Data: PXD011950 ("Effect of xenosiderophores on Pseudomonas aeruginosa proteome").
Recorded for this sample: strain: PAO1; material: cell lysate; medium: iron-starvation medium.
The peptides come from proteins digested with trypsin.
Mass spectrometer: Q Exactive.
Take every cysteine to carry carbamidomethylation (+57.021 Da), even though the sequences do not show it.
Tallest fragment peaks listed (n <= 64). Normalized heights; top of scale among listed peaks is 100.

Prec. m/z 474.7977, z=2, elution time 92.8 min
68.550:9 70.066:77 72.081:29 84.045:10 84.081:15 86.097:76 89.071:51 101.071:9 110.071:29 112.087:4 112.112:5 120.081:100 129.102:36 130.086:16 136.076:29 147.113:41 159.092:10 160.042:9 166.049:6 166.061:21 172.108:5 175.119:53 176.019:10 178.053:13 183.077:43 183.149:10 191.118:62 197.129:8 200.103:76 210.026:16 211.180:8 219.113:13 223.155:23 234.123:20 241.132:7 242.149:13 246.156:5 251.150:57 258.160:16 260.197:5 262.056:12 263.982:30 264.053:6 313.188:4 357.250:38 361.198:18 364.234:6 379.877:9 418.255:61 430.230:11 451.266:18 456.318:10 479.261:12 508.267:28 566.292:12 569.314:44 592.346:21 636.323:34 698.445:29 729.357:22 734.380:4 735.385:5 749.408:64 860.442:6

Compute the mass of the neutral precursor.
Applying (m/z − 1.00728) × 2 yields 947.581 Da.

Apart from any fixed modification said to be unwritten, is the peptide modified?
No modification to report.

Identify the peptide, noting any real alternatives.
- LHLEVPIK	0.99

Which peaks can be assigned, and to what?
70.066	imm. P
86.097	imm. L/I
418.255	y7++
251.150	b2
147.113	y1
357.250	y3
129.102	y1-H2O
110.071	imm. H
72.081	imm. V
698.445	y6
223.155	a2
592.346	b5
130.086	y1-NH3
84.081	imm. K-NH3
479.261	int. HLEV
456.318	y4
84.045	imm. E-H2O
364.234	b3
260.197	y2
Further peaks fit a co-eluting peptide: AQLQFWR (2+), giving y1 175.119, b2 200.103, b3 313.188, y2 361.198, y3 508.267, y4 636.323, y5 749.408